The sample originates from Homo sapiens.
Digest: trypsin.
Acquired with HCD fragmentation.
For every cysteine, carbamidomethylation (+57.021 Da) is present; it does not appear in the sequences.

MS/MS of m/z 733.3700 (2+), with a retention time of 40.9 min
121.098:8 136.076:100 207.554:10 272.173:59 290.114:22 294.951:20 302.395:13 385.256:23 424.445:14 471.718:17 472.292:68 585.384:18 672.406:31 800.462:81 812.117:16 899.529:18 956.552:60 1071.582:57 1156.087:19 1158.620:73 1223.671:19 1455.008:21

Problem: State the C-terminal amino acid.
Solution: Arginine [R].

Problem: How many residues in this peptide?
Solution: Residue count: 14.

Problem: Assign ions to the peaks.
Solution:
136.076 → immonium Y
272.173 → y2
290.114 → b3-H2O
385.256 → y3
472.292 → y4
672.406 → y6
800.462 → y7
899.529 → y8
956.552 → y9
1071.582 → y10
1158.620 → y11

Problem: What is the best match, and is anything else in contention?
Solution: {"GSYSN(+0.98)GVQSLSLPR": "high"}

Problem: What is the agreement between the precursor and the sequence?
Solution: Using the theoretical m/z of 733.3677, one obtains an error of +3.1 ppm.

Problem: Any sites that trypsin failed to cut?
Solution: None.